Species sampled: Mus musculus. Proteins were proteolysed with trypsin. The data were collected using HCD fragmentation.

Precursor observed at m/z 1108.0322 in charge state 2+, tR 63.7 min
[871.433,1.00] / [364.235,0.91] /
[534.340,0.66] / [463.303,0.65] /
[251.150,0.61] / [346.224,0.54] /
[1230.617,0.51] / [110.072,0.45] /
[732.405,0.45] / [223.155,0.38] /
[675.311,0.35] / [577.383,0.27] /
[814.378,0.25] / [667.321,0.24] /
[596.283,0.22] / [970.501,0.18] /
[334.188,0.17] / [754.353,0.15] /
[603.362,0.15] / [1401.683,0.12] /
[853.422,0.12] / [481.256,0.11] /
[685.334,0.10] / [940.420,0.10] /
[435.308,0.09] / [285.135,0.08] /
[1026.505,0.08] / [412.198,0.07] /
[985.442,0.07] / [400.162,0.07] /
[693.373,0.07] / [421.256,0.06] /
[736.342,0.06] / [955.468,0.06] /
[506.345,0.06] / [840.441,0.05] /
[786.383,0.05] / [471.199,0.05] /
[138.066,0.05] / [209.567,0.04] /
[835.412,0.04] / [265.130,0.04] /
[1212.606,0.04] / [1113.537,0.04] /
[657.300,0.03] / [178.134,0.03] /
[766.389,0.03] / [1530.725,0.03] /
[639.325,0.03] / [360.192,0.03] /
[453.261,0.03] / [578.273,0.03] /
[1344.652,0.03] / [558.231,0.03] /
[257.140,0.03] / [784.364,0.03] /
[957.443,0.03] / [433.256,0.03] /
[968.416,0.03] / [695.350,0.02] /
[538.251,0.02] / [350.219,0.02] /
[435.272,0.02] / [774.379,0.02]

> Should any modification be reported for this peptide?
Yes. What should be reported: trioxidation on C6.

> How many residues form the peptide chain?
It has 20 residues.

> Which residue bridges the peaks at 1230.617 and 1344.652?
A residue mass of 114.043, that of asparagine (N), matches the observed gap of 114.035.

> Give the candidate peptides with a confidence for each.
HIIVAC[Trioxidation]EGNPYVPVHFDASV
Assignment confidence: fairly confident

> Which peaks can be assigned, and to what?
[(538.251, "y5"), (675.311, "y6"), (774.379, "y7"), (871.433, "y8"), (970.501, "y9"), (1230.617, "y11"), (1344.652, "y12"), (1401.683, "y13"), (1530.725, "y14"), (251.150, "b2"), (364.235, "b3"), (463.303, "b4"), (534.340, "b5"), (685.334, "b6"), (814.378, "b7"), (985.442, "b9"), (657.300, "y6-H2O"), (853.422, "y8-H2O"), (1212.606, "y11-H2O"), (346.224, "b3-H2O"), (667.321, "b6-H2O"), (968.416, "b9-NH3"), (223.155, "a2"), (435.308, "a4"), (506.345, "a5"), (786.383, "a7"), (957.443, "a9"), (257.140, "HF-CO internal"), (285.135, "HF internal"), (334.188, "PVH internal"), (360.192, "PYV internal"), (400.162, "HFD internal"), (433.256, "VPVH internal"), (471.199, "HFDA internal"), (481.256, "PVHF internal"), (596.283, "PVHFD internal"), (693.373, "PYVPVH internal"), (110.072, "H immonium")]